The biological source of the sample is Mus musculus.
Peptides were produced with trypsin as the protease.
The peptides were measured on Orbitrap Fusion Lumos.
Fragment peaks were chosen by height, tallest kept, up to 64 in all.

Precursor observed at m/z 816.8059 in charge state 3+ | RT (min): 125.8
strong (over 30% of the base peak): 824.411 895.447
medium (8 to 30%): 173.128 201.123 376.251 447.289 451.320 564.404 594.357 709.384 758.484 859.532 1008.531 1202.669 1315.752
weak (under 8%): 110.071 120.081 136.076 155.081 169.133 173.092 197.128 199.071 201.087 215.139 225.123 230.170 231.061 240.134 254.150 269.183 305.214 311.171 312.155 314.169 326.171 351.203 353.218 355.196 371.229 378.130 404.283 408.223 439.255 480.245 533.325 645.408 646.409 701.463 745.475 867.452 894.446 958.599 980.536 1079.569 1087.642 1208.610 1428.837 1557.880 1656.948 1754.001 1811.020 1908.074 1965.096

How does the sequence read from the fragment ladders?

The precursor ion (m/z 816.8059, charge 3+) has a neutral mass of 2447.396 Da.

Series: y; read from: C-terminus; start: water plus a proton (19.018):
y1 451.320: +432.302 = K(+304.21)
y2 564.404: +113.084 = L/I
y3 701.463: +137.059 = H
y4 758.484: +57.021 = G
y5 859.532: +101.048 = T
y6 958.599: +99.067 = V
y7 1087.642: +129.043 = E
y8 1202.669: +115.027 = D
y9 1315.752: +113.083 = L/I
y10 1428.837: +113.085 = L/I
y11 1557.880: +129.043 = E
y12 1656.948: +99.068 = V
y13 1754.001: +97.053 = P
y14 1811.020: +57.019 = G
y15 1908.074: +97.054 = P
y16 1965.096: +57.022 = G
Going from the last y ion to the whole peptide (MH+): 483.31 = unidentified residues

The b ions, taken from the N-terminus, build up from a proton (1.007):
b2 201.123: +200.116 = possibly L/I + S, or T + V
b4 371.229: +170.106 = possibly A + V, or G + L/I

Given the precursor mass, the b ion at 371.229 and the y ion at 1965.096 break bonds that are 113.09 apart: L/I

The steps fix [200.116 Da][170.106 Da]LGPGPVELLDEVTGHLK(+304.21), where a mass stands for residues that they leave open. Mass does not tell L from I, so L stands for either.

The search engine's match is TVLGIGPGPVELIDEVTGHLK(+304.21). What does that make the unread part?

200.116 = TV (calculated 200.116)
170.106 = LG (calculated 170.106)
Its calculated mass is 2447.396 Da, and the precursor gives 2447.396.

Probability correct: 99%
Peak identities:
110.071,immonium H
173.128,a(2)
201.123,b(2)
254.150,internal GPV
305.214,cleaved tag
326.171,internal PVE
351.203,internal PGPV
353.218,b(4)-H2O
371.229,b(4)
439.255,internal PVEL
451.320,y(1)
480.245,internal PGPVE
564.404,y(2)
701.463,y(3)
758.484,y(4)
859.532,y(5)
958.599,y(6)
1087.642,y(7)
1202.669,y(8)
1315.752,y(9)
1428.837,y(10)
1557.880,y(11)
1656.948,y(12)
1754.001,y(13)
1811.020,y(14)
1908.074,y(15)
1965.096,y(16)